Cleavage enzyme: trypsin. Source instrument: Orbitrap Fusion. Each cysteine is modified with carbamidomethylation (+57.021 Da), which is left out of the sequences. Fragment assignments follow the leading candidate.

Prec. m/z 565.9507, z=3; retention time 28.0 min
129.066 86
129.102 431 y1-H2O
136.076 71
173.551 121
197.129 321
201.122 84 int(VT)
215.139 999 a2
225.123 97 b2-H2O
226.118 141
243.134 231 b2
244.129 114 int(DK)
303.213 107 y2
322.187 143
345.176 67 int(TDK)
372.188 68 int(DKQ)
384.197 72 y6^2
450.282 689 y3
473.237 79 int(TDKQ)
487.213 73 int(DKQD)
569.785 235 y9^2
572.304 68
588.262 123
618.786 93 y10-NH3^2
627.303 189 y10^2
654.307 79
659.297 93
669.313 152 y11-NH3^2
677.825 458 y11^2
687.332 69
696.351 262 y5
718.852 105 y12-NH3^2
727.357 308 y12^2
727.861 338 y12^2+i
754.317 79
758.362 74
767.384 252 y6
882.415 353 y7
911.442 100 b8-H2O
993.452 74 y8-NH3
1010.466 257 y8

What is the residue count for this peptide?
It contains 14 residues.

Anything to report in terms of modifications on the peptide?
Modifications to report: none.

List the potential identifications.
EIVTDKQDAMDFRK 0.99